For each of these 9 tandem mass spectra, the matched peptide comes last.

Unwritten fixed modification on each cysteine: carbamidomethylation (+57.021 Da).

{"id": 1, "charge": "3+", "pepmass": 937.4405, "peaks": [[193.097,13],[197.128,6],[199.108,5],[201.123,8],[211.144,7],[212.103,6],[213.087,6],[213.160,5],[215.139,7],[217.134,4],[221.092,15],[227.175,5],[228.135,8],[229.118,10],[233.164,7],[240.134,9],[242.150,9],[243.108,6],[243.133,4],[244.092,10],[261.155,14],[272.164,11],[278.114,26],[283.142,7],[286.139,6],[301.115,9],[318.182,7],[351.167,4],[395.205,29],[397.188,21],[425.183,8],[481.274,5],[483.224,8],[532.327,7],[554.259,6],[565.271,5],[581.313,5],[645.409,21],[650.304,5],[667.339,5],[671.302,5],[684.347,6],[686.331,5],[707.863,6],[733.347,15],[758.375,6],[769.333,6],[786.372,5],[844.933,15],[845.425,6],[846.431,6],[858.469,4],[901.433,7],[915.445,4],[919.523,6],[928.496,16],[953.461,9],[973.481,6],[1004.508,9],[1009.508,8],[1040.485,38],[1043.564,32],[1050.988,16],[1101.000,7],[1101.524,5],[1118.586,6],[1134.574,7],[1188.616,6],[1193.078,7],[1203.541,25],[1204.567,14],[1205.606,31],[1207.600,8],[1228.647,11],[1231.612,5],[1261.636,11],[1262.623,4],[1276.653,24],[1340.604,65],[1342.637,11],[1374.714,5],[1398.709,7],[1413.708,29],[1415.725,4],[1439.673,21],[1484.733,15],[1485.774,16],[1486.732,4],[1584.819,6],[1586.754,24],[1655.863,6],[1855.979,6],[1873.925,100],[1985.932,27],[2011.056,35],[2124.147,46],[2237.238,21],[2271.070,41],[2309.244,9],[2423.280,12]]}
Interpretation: GYGFIAVDGGADVFVHYSAIQMDGYR isolated at M+2
ID confidence: 0.99
Modified residues: none
Formula: C128H182N32O38S
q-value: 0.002
Protein: Cold shock protein A (cspA, A0ABY3Z074)
Neutral mass: 2809.300 Da (M+2 peak)
Labelled peaks:
a2	193.097
b2	221.092
internal GAD	244.092
internal SAI	272.164
b3	278.114
internal AVD	286.139
internal DGGA	301.115
internal GFI	318.182
y3	395.205
a4	397.188
b4	425.183
y6	769.333
y8	953.461
y9	1040.485
y19²⁺	1050.988
y10	1203.541
b13-H2O	1204.567
y11	1340.604
y12	1439.673
y13	1586.754
y18	1985.932
y21	2271.070

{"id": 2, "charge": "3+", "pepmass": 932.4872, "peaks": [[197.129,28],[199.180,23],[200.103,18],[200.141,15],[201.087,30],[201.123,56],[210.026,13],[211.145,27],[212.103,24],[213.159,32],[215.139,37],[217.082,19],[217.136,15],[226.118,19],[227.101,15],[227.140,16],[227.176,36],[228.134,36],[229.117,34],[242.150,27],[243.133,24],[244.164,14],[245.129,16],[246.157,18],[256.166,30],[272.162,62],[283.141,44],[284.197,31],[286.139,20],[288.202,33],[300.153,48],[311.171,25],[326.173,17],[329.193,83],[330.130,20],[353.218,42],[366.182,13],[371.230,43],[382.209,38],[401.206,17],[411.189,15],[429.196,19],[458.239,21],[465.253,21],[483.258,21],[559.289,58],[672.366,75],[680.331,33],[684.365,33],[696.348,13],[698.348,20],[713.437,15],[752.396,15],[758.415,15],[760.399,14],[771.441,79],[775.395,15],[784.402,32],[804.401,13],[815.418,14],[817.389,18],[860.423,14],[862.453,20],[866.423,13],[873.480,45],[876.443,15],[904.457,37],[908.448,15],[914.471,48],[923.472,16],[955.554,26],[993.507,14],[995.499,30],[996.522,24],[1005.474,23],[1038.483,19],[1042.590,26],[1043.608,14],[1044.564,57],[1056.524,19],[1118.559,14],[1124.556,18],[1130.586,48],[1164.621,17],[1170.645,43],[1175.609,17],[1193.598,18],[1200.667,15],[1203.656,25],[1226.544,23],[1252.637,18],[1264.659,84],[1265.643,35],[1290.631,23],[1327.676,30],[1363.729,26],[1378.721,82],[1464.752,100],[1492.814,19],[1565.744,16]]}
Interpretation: EAEVSTVVSVASGFGGFQSAIVLTEPGR isolated at M+1
ID confidence: 0.90
Modified residues: none
Formula: C123H196N32O42
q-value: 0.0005
Protein: Actinorhodin polyketide putative beta-ketoacyl synthase 1 (SRIMR7_02395, A0ABY3YSM3)
Neutral mass: 2794.440 Da (M+1 peak)
Labelled peaks:
b2	201.087
y3	329.193
b3	330.130
a4	401.206
b4-H2O	411.189
b4	429.196
y4	458.239
y5	559.289
y6	672.366
b7-H2O	698.348
y7	771.441
b8	815.418
y9	955.554
y10	1042.590
y11	1170.645

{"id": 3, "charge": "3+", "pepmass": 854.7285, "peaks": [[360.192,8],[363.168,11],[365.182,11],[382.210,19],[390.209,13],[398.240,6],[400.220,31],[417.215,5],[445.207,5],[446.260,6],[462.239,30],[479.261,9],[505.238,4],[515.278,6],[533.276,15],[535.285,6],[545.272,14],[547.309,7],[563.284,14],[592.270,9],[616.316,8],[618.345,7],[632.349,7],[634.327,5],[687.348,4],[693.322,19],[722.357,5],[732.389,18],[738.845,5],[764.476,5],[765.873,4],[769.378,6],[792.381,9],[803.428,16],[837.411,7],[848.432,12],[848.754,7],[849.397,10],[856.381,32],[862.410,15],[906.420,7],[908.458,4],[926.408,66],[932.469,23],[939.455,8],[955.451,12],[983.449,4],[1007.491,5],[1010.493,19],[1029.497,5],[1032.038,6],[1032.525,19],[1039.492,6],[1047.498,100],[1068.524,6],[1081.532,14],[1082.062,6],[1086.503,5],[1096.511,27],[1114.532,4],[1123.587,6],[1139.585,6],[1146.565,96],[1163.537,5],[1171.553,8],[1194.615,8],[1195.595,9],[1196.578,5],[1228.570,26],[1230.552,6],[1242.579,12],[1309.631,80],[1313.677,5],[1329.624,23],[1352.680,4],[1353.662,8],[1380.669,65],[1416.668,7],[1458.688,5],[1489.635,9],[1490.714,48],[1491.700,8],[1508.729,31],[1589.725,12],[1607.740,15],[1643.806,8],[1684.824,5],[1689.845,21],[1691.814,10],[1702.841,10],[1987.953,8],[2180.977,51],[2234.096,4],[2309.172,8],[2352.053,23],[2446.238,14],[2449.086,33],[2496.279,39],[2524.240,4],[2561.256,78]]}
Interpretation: LPGNPWTVAHGDSGSMVYTSN(deam)GSAR
ID confidence: 0.98
Modified residues: deamidation on N21
Formula: C109H164N32O38S
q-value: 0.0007
Protein: Peptidase (SRIMR7_37605, A0ABY3ZCK1)
Neutral mass: 2561.164 Da
Labelled peaks:
b4-NH3	365.182
b4	382.210
y4	390.209
b5-NH3	462.239
b5	479.261
y5	505.238
y6	592.270
y7	693.322
b15²⁺	738.845
b8-NH3	848.432
y8	856.381
y9	955.451
y10	1086.503
b12-NH3	1228.570
y12	1230.552
b15-H2O	1458.688
y15	1489.635
b16-H2O	1589.725
b16	1607.740
y21	2180.977
y23	2352.053
y24	2449.086

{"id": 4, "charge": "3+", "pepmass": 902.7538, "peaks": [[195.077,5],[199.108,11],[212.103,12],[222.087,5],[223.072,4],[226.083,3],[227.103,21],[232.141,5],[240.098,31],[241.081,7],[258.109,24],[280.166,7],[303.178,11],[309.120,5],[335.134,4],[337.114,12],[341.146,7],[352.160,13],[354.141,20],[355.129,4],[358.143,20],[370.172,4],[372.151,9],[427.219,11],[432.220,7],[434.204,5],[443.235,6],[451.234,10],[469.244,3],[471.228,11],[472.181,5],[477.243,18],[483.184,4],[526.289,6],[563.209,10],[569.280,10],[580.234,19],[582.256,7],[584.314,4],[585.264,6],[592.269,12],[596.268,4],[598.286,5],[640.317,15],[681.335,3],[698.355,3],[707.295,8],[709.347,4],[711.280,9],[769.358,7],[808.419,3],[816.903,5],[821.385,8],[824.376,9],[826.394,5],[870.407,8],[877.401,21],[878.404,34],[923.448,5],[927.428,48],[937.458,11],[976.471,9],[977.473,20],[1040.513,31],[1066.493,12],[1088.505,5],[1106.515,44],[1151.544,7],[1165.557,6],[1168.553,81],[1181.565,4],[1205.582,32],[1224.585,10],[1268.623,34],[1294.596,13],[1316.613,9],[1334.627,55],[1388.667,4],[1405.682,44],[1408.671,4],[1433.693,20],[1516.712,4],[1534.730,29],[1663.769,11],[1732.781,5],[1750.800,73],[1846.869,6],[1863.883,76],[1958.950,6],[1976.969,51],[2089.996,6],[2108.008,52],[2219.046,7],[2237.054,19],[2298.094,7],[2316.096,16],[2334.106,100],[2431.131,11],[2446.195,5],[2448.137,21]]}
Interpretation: EQNPEMIISEEHVELGTEAHEAGR isolated at M+1
ID confidence: 0.99
Modified residues: none
Formula: C112H177N33O43S
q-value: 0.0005
Protein: PRC-barrel domain protein (SRIMR7_11620, A0ABY3YY85)
Neutral mass: 2705.240 Da (M+1 peak)
Labelled peaks:
internal PE-CO	199.108
internal NP	212.103
internal PE	227.103
y2	232.141
b2-H2O	240.098
b2-NH3	241.081
b2	258.109
y3	303.178
internal NPE	341.146
b3-H2O	354.141
b3-NH3	355.129
internal PEM	358.143
b3	372.151
y4	432.220
internal PEMI	471.228
internal SEEH	483.184
y5	569.280
b5-H2O	580.234
internal PEMII	584.314
y6	640.317
b6-H2O	711.280
y7	769.358
y8	870.407
y17-H2O²⁺	923.448
y9	927.428
y10	1040.513
y11-H2O	1151.544
y22²⁺	1224.585
y12	1268.623
y13-NH3	1388.667
y13	1405.682
y14-H2O	1516.712
y14	1534.730
y15	1663.769
y16-H2O	1732.781
y16	1750.800
y17-NH3	1846.869
y17	1863.883
y18-H2O	1958.950
y18	1976.969
y19-H2O	2089.996
y19	2108.008
y20-H2O	2219.046
y20	2237.054
y21-H2O	2316.096
y21	2334.106
y22-NH3	2431.131
y22	2448.137

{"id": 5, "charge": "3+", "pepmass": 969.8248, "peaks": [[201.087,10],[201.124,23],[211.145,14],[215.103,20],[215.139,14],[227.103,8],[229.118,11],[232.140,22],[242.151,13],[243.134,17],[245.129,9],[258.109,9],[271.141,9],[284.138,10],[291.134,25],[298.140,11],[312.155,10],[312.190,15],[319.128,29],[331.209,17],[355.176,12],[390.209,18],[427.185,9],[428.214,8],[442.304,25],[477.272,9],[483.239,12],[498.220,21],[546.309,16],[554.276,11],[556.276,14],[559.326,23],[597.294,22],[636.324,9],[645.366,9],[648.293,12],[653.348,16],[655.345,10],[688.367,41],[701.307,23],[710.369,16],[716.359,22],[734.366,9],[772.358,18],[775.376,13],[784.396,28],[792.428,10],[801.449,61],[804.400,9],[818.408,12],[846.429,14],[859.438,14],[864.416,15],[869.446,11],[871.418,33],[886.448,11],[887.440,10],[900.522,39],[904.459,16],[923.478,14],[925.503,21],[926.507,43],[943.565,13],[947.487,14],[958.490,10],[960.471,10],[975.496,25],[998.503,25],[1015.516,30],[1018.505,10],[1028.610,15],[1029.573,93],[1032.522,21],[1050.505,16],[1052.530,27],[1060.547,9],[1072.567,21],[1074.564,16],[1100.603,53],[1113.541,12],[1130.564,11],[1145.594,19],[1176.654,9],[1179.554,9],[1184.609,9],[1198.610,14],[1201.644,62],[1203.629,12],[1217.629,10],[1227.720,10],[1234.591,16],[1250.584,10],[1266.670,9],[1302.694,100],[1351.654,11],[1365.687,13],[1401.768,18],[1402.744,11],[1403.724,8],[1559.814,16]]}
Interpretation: MSPWAQAVFDTLSAVTTAEVIEEVVGR isolated at M+1
ID confidence: 0.99
Modified residues: none
Formula: C129H204N32O42S
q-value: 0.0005
Protein: PhoH-like protein (ybeZ1, A0ABY3Z0P5)
Neutral mass: 2906.453 Da (M+1 peak)
Labelled peaks:
y2	232.140
internal AQA	271.141
y3	331.209
internal PWA	355.176
internal PWAQ	483.239
internal PWAQA	554.276
y5	559.326
internal PWAQAV	653.348
y6	688.367
b6	701.307
b7	772.358
y7	801.449
b8	871.418
y8	900.522
b9	1018.505
y9	1029.573
y10	1100.603
y11-NH3	1184.609
y11	1201.644
y12	1302.694
y13	1401.768
y15	1559.814

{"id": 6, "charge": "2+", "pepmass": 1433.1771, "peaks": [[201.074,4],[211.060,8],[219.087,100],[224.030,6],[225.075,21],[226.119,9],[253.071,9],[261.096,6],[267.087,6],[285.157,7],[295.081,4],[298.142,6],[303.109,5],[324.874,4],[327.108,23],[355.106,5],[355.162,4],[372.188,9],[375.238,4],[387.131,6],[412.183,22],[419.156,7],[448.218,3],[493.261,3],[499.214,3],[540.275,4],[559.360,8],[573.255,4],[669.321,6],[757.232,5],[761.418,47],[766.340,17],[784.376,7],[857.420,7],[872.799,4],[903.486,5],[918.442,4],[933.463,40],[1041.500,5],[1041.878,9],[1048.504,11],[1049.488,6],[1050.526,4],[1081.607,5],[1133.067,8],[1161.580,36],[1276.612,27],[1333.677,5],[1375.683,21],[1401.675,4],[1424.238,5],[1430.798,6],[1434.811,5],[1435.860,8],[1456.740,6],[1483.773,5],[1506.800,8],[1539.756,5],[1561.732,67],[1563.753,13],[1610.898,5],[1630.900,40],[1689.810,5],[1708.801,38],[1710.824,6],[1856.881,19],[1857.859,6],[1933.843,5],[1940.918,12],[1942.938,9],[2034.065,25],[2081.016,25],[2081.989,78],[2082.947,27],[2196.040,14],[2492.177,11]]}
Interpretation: ANVSPAENPQFFGEVDIDGDSGELTVR isolated at M+2
ID confidence: 0.85
Competing matches: ANVSPAENPQ(deam)FFGEVDIDGDSGELTVR isolated at M+1 (confidence 0.10)
Modified residues: none
Formula: C123H187N33O46
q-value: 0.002
Protein: Alkaline phosphatase D (phoD2, A0ABY3ZCH2)
Neutral mass: 2864.340 Da (M+2 peak)
Labelled peaks under the best match:
b3	285.157
internal PAE	298.142
b4-NH3	355.162
b4	372.188
y3	375.238
internal PAEN	412.183
b6	540.275
b7	669.321
y7	761.418
b8-NH3	766.340
y9	933.463
y10	1048.504
y11	1161.580
y12	1276.612
y13	1375.683
y15	1561.732
y16	1708.801
y19	2081.016
y23	2492.177

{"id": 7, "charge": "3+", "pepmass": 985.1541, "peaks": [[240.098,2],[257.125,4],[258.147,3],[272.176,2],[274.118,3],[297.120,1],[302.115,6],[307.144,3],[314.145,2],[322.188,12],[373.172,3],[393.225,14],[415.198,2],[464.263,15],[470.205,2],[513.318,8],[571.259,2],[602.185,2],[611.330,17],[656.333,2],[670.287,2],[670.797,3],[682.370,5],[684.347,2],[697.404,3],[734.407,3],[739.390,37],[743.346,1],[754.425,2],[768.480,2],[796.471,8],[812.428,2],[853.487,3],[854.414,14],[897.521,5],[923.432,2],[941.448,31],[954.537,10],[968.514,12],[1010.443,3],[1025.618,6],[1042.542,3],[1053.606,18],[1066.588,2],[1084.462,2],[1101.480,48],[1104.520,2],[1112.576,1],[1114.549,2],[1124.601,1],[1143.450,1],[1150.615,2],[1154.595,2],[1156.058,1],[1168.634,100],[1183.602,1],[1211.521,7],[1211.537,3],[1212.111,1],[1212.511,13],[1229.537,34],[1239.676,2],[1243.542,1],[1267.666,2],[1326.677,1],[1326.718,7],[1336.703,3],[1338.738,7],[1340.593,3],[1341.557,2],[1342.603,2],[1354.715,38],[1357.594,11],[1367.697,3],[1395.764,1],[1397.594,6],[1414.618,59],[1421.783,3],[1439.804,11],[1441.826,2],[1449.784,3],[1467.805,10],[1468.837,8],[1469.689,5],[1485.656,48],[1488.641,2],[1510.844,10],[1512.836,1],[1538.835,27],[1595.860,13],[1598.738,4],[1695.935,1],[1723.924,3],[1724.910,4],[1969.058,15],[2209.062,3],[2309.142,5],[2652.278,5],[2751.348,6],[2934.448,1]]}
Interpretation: TVGVRPSVTGVDWLAGQQCSDGAFAAFR isolated at M+1
ID confidence: 0.99
Modified residues: only the fixed ones
Formula: C129H198N38O40S
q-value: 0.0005
Protein: Prenyltransferase and squalene oxidase repeat protein (SRIMR7_28680, A0ABY3ZCE7)
Neutral mass: 2952.440 Da (M+1 peak)
Labelled peaks:
internal QQ	257.125
b3	258.147
internal DW-CO	274.118
internal DW	302.115
internal GQQ	314.145
y2	322.188
internal TGVD	373.172
y3	393.225
internal DWL	415.198
y4	464.263
b5	513.318
y5	611.330
y6	682.370
b7	697.404
b14²⁺	734.407
y7	739.390
b8	796.471
y8	854.414
b9	897.521
y9-H2O	923.432
y9	941.448
b10	954.537
a11	1025.618
b11	1053.606
y10-NH3	1084.462
y10	1101.480
b12-H2O	1150.615
b12	1168.634
y11-H2O	1211.521
y11-NH3	1212.511
y11	1229.537
a13	1326.718
b13-H2O	1336.703
b13	1354.715
y12	1357.594
y13-NH3	1397.594
y13	1414.618
a14	1439.804
b14-H2O	1449.784
b14	1467.805
y14	1485.656
a15	1510.844
b15	1538.835
b16	1595.860
y15	1598.738
b17	1723.924

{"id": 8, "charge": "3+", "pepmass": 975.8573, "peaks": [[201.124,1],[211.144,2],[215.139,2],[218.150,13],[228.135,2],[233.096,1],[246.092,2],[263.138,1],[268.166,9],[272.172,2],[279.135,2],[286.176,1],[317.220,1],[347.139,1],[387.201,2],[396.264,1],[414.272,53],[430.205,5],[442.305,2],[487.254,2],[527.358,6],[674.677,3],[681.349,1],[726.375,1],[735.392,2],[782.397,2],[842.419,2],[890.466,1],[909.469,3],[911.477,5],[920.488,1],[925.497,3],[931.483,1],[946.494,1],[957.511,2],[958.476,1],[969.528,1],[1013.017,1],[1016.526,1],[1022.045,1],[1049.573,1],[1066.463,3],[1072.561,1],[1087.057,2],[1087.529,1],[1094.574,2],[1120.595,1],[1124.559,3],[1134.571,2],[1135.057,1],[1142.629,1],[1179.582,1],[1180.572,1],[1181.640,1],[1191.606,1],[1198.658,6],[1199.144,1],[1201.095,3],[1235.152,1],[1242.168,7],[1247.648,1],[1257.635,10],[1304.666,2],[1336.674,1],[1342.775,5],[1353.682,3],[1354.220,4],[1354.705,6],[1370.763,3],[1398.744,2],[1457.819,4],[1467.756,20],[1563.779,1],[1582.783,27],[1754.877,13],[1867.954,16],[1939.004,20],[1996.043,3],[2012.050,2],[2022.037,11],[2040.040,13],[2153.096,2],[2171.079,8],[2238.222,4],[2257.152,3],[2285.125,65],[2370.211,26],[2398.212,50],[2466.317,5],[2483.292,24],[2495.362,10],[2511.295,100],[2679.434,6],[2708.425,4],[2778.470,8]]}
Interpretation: SADRPSTITLRPGDDTALATMNILPVAK isolated at M+1
ID confidence: 0.99
Modified residues: none
Formula: C125H214N36O42S
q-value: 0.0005
Protein: DUF4232 domain-containing protein (SRIMR7_00385, A0ABY3YSH2)
Neutral mass: 2924.550 Da (M+1 peak)
Labelled peaks:
y2-NH3	201.124
internal LP	211.144
internal TI	215.139
y2	218.150
internal NI	228.135
internal TM	233.096
internal MN	246.092
internal PVA	268.166
internal TAL	286.176
y3	317.220
internal TMN	347.139
y4-H2O	396.264
y4	414.272
b4	430.205
y5	527.358
b16²⁺	842.419
prec-H2O³⁺	969.528
b11-NH3	1181.640
b11	1198.658
b24-NH3²⁺	1247.648
b25²⁺	1304.666
y13	1342.775
b26²⁺	1354.220
y14	1457.819
b14	1467.756
b15	1582.783
b17	1754.877
b18	1867.954
b19	1939.004
a20	2012.050
b20-H2O	2022.037
b20	2040.040
b21	2171.079
b22	2285.125
a23	2370.211
b23	2398.212
a24	2483.292
y24	2495.362
b24	2511.295
b27	2778.470

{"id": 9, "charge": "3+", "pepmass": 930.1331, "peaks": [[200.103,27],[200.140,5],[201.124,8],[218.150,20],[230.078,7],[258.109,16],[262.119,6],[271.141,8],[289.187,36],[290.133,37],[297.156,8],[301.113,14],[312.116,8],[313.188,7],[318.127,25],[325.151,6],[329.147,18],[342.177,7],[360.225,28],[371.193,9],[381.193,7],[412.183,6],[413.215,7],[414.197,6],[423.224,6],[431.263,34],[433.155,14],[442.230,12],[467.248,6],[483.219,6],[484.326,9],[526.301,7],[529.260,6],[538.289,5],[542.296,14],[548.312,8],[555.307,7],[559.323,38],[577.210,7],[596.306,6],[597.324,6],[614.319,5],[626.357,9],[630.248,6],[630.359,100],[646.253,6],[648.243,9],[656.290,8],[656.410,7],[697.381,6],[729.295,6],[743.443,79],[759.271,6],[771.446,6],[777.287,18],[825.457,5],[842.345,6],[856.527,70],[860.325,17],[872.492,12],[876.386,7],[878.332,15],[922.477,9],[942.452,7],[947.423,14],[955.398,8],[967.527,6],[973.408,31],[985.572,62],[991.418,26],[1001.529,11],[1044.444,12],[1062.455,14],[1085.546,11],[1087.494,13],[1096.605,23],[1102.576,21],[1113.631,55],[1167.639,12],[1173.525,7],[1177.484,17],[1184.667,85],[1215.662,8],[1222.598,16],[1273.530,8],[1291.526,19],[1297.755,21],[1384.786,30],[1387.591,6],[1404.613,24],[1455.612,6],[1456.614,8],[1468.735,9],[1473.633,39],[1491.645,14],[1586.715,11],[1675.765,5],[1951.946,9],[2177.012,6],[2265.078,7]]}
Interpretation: MWDGSAETLADNLSIAQELLAQAAAAK
ID confidence: 0.99
Modified residues: none
Formula: C120H194N32O42S
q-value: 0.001
Protein: Fructose-bisphosphate aldolase (fba2, A0ABY3Z4Z8)
Neutral mass: 2787.377 Da
Labelled peaks:
internal AQ	200.103
y2-H2O	200.140
y2-NH3	201.124
y2	218.150
internal DN	230.078
internal QE	258.109
internal AQA	271.141
y3	289.187
a2	290.133
internal ADN	301.113
internal IAQ	313.188
b2	318.127
internal AQE	329.147
internal AQAA	342.177
y4	360.225
internal QEL	371.193
internal LADN	414.197
y5	431.263
b3	433.155
internal IAQE	442.230
y6-NH3	542.296
y11-H2O²⁺	548.312
y6	559.323
b5	577.210
y7	630.359
b6	648.243
y8	743.443
b7-H2O	759.271
b7	777.287
y9	856.527
b8-H2O	860.325
b8	878.332
b9-H2O	973.408
y10	985.572
b9	991.418
b10-H2O	1044.444
b10	1062.455
y11-NH3	1096.605
y11	1113.631
y12-NH3	1167.639
b11	1177.484
y12	1184.667
b12	1291.526
y13	1297.755
y14	1384.786
b13-NH3	1387.591
b13	1404.613
b14-H2O	1473.633
b14	1491.645
b15-H2O	1586.715
b16	1675.765

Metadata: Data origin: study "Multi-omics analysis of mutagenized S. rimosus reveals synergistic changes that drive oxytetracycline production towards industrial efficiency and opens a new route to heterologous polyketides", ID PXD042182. The sample under study is from Streptomyces rimosus subsp. rimosus. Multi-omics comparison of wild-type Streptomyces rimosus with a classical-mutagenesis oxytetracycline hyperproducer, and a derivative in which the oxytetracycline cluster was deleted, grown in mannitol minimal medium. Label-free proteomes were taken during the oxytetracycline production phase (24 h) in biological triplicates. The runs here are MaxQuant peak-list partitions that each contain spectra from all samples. The protease here was trypsin. MS/MS acquired on Q Exactive HF. Fragment m/z values are singly charged equivalents where a charge could be assigned, and as recorded otherwise.